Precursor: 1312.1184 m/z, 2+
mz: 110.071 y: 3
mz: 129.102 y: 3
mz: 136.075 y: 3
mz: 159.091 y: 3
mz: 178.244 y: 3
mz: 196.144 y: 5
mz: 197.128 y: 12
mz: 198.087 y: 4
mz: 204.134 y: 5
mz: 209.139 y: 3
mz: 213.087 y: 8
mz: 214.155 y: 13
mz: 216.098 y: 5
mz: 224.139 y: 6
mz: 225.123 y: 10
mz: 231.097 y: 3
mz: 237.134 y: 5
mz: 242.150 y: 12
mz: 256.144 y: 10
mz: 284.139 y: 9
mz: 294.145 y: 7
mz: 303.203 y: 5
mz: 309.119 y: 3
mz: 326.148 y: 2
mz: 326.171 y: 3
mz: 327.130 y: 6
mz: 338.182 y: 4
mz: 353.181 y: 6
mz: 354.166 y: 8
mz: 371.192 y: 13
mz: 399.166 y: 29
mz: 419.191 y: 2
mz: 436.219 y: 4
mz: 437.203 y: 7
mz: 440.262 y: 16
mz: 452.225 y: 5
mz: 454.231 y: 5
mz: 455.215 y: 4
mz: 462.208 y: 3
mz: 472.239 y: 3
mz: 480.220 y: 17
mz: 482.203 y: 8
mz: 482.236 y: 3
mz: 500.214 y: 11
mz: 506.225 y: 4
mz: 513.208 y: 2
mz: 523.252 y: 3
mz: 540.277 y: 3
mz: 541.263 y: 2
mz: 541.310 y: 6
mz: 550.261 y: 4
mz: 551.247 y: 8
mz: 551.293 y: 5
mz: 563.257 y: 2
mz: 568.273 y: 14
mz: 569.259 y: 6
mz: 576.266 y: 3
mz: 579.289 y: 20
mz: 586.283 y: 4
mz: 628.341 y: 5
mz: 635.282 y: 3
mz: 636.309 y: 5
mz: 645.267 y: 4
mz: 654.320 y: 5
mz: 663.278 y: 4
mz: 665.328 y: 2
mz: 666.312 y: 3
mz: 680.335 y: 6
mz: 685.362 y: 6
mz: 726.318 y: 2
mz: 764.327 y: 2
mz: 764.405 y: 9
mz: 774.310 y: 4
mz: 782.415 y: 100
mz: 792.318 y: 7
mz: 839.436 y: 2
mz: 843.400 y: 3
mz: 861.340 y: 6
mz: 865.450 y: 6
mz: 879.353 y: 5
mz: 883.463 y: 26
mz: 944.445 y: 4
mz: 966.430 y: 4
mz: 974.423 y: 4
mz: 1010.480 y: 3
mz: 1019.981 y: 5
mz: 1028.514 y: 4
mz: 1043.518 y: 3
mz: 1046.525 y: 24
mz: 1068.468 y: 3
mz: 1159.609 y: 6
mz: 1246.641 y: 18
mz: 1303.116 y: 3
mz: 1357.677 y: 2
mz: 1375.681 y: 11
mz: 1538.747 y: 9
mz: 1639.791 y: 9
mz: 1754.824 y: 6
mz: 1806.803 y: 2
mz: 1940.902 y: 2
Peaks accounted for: 110.071 = imm H, 129.102 = y1-18, 136.075 = imm Y, 159.091 = imm W, 198.087 = internal TN-18, 204.134 = y2, 209.139 = internal HV-28, 213.087 = internal ET-18, 214.155 = a2, 216.098 = internal TN, 224.139 = b2-18, 225.123 = b2-17, 231.097 = internal ET, 237.134 = internal HV, 242.150 = b2, 256.144 = internal PW-28, 284.139 = internal PW, 303.203 = y3, 326.148 = internal STH, 338.182 = internal THV, 353.181 = b3-18, 354.166 = b3-17, 371.192 = b3, 399.166 = internal PWD, 419.191 = internal YTPG, 440.262 = y4, 454.231 = b4-18, 455.215 = b4-17, 472.239 = b4, 480.220 = internal PGSTH, 500.214 = internal PWDT, 513.208 = internal NPWD, 541.310 = y5, 568.273 = b5-18, 569.259 = b5-17, 579.289 = internal PGSTHV, 586.283 = b5, 628.341 = y6, 663.278 = internal PWDTY, 665.328 = b6-18, 666.312 = b6-17, 685.362 = y7, 764.405 = y8-18, 782.415 = y8, 792.318 = internal PWDTYE, 865.450 = y9-18, 883.463 = y9, 966.430 = b8-18, 1010.480 = y18-18(2+), 1028.514 = y10-18, 1046.525 = y10, 1068.468 = b9-17, 1159.609 = y11, 1246.641 = y12, 1303.116 = precursor-18(2+), 1357.677 = y13-18, 1375.681 = y13, 1538.747 = y14, 1639.791 = y15, 1754.824 = y16, 1940.902 = y17
Possible peptides:
1. QLETNPWDTYESIYTPGSTHVGK (0.99)
PTMs: none | Chemical formula: C117H171N29O40 | Calculated monoisotopic mass: 2622.2238 Da | Explained intensity: 77% | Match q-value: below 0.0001 | Observed mass: 2622.222 Da | Stretches of unproven order: Q1-L2, G22-K23

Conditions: Source organism: Prevotella intermedia ATCC 25611 = DSM 20706. Cleaved with trypsin. Instrument: Orbitrap Fusion Lumos.